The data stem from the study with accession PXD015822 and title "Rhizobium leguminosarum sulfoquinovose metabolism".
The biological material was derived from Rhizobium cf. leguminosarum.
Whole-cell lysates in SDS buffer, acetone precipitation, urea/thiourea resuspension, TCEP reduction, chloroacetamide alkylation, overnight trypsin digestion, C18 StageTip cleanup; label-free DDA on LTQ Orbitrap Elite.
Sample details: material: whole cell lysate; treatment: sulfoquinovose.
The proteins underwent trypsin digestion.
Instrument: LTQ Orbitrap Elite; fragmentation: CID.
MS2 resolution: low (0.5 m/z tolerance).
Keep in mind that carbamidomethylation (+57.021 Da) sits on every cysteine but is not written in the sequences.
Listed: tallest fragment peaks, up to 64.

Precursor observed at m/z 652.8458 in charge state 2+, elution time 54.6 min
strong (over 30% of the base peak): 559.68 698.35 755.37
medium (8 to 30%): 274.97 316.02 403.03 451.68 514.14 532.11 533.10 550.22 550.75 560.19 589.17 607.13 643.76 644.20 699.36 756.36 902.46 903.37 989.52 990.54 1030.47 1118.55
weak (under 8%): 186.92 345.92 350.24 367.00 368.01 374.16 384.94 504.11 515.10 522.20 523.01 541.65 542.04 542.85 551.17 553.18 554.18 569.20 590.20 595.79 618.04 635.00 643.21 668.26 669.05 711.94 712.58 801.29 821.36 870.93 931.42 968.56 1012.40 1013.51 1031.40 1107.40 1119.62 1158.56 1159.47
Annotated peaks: [(274.97, "y3 +GAK"), (374.16, "y4 +V"), (698.35, "y7 +PNL"), (755.37, "y8 +G"), (902.46, "y9 +F"), (451.68, "y9^2"), (989.52, "y10 +S"), (1118.55, "y11 +E"), (559.68, "y11^2"), (186.92, "b2 +SV"), (316.02, "b3 +E"), (403.03, "b4 +S"), (550.22, "b5 +F"), (607.13, "b6 +G"), (931.42, "b9 +PNL"), (1030.47, "b10 +V"), (1158.56, "b12 +GA"), (550.75, "y11-H2O^2"), (532.11, "b5-H2O"), (589.17, "b6-H2O"), (801.29, "b8-NH3"), (1012.40, "b10-H2O"), (522.20, "a5"), (643.76, "precursor-H2O^2"), (533.10, "b5-H2O iso1"), (590.20, "b6-H2O iso1"), (699.36, "y7 iso1"), (756.36, "y8 iso1"), (903.37, "y9 iso1"), (990.54, "y10 iso1"), (1031.40, "b10 iso1"), (1119.62, "y11 iso1"), (1159.47, "b12 iso1")]
Possible peptides:
#1 SVESFGPNLVGAK (very high)
Modified residues: none
Molecular formula: C58H93N15O19
Mass error: -0.1 ppm
Backbone bonds with an ion: 8 of 12
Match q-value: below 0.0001
Measured neutral mass: 1303.677 Da